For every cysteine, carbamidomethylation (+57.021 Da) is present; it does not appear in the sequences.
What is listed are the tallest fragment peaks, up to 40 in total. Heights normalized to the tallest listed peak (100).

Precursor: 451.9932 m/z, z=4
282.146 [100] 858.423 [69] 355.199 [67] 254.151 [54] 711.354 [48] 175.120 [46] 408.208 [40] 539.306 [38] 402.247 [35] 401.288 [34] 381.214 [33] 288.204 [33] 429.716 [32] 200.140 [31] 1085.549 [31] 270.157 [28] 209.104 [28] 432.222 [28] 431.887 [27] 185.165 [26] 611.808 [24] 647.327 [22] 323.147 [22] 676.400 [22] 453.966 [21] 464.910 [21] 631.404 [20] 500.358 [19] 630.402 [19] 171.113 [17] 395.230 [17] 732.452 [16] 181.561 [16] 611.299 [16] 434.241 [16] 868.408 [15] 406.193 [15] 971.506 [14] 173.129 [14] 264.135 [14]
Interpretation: EK(+42.01)IVAHNIFGDHNLR - firm, 98%
Modified residues: acetylation on K2
Molecular formula: C80H125N25O23
Calculated mass: 1803.9380 Da
Precursor error: +3.1 ppm
Matched intensity: 61%
Protein: E3 ubiquitin-protein ligase TOM1 (TOM1, Q03280)
Precursor neutral mass: 1803.944 Da
Peaks accounted for: 175.120 -> y1 +R | 288.204 -> y2 +L | 402.247 -> y3 +N | 539.306 -> y4 +H | 270.157 -> y4++ | 711.354 -> y6 +GD | 858.423 -> y7 +F | 429.716 -> y7++ | 971.506 -> y8 +I | 1085.549 -> y9 +N | 611.808 -> y10++ +H | 408.208 -> y10+++ | 647.327 -> y11++ +A | 431.887 -> y11+++ | 464.910 -> y12+++ +V | 282.146 -> b2-H2O | 395.230 -> b3-H2O | 171.113 -> internal VA | 209.104 -> internal AH | 323.147 -> internal AHN | 432.222 -> internal NIFG

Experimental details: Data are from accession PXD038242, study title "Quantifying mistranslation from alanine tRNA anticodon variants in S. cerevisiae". The sample analysed here came from Saccharomyces cerevisiae. The study measures how much alanine is wrongly incorporated into yeast proteins when cells express one of 57 alanine tRNAs with altered anticodons. Each strain carries a single-copy plasmid with one tRNA variant under doxycycline induction, and the proteome is analysed by LC-MS/MS to detect substitutions of the codon-specified amino acid by alanine. The sample: material: cells; medium: medium lacking leucine and uracil. The protease used was trypsin. Spectra from Orbitrap Eclipse, fragmentation method HCD.